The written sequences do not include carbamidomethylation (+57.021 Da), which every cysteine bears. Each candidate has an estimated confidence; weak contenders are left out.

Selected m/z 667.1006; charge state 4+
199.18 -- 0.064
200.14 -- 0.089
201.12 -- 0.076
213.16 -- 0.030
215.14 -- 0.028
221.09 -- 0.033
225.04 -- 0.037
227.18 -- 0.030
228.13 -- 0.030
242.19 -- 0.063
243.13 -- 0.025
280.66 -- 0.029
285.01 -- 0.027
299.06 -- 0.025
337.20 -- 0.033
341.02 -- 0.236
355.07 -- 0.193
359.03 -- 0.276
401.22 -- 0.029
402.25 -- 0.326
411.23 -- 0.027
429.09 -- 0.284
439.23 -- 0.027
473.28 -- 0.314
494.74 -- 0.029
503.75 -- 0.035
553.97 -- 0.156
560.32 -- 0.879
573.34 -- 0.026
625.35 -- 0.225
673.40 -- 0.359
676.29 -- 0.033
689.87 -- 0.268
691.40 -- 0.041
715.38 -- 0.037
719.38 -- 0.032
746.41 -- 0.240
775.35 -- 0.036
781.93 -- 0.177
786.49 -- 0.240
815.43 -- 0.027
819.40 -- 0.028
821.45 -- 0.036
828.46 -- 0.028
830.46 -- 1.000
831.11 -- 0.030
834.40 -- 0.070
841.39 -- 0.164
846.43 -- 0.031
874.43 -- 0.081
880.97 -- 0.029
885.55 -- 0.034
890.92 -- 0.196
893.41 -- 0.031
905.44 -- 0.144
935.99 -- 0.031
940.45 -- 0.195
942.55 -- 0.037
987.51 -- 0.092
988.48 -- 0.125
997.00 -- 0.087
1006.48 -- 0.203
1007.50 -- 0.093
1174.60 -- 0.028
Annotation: 402.25 is y4; 473.28 is y5; 560.32 is y6; 280.66 is y6²⁺; 673.40 is y7; 337.20 is y7²⁺; 786.49 is y8; 885.55 is y9; 625.35 is y13²⁺; 689.87 is y14²⁺; 746.41 is y15²⁺; 781.93 is y16²⁺; 830.46 is y17²⁺; 880.97 is y18²⁺; 242.19 is b2; 719.38 is b7; 834.40 is b8; 905.44 is b9; 1006.48 is b10; 503.75 is b10²⁺; 841.39 is b17²⁺; 890.92 is b18²⁺; 940.45 is b19²⁺; 997.00 is b20²⁺; 821.45 is y17-H2O²⁺; 988.48 is b10-H2O; 494.74 is b10-H2O²⁺; 199.18 is int(LI-CO); 201.12 is int(IS); 213.16 is int(VL); 215.14 is int(LE-CO); 227.18 is int(LI); 228.13 is int(AGV); 243.13 is int(LE); 411.23 is int(PALE)
ID: IKGFSGEDATPALEGADVVLISAGVAR and a sodium ion in place of a proton (+21.982 Da), position not fixed by the fragments
Estimated confidence: highly likely
Protein match: Malate dehydrogenase (mdh, P61891)
Taxon: Escherichia coli

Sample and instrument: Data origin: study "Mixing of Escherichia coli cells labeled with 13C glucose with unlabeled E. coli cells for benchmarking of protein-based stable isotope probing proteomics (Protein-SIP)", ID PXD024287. This one is from Escherichia coli. Recorded for this sample: strain: K-12; material: cell pellet; medium: M9 minimal medium with glucose. Digestion of the proteins employed trypsin. How were the spectra acquired? On Q Exactive Plus, using HCD.